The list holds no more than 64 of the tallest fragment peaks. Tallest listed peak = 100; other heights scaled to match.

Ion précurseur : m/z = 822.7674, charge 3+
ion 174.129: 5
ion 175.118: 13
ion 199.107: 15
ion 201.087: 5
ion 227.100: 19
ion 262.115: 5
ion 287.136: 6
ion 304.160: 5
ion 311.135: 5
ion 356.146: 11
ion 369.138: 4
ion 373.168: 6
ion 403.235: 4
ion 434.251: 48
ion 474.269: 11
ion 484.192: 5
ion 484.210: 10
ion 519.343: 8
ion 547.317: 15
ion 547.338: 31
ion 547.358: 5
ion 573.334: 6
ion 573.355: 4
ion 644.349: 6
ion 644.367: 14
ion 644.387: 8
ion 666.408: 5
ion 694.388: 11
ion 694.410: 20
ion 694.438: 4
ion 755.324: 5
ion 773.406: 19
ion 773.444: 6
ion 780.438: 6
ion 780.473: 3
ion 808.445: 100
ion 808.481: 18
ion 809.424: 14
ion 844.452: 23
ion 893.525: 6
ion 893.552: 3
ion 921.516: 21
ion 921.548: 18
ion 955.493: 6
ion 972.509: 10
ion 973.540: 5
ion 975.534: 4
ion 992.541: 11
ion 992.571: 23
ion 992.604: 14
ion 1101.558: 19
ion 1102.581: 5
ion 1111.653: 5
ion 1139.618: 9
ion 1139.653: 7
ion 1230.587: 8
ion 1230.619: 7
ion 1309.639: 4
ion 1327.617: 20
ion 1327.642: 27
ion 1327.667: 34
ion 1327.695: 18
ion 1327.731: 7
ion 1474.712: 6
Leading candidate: [+304.2054]-EIFNIAFPEEQAEAVAVER (confidence 0.99)
PTMs: an iTRAQ 8-plex tag on the N-terminus
Theoretical neutral mass: 2465.2745 Da
Mass error: +2.4 ppm
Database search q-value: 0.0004
Protein: Lon protease homolog, mitochondrial (LONP1, A0ABI7ZML1)
Position in protein: 942-960
Precursor neutral mass: 2465.280 Da
Peak identities: y1 (175.118) | y2 (304.160) | y3 (403.235) | y4 (474.269) | y5 (573.334) | y6 (644.367) | y7 (773.406) | y8 (844.452) | y9 (972.509) | y10 (1101.558) | y11 (1230.587) | y12 (1327.642) | y13 (1474.712) | b1 (434.251) | b2 (547.338) | b3 (694.410) | b4 (808.445) | b5 (921.548) | b6 (992.571) | b7 (1139.653) | y2-17 (287.136) | y9-17 (955.493) | y12-18 (1309.639) | b6-17 (975.534) | a2 (519.343) | a3 (666.408) | int(PE-28) (199.107) | int(AE) (201.087) | int(PE) (227.100) | int(PEE) (356.146)

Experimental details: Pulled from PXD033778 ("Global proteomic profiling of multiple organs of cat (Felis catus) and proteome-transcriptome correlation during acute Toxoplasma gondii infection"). Biological source: Felis catus. Conditions of this sample: time: 7 days post-infection. Protein cleavage by trypsin. The instrument used was TripleTOF 5600.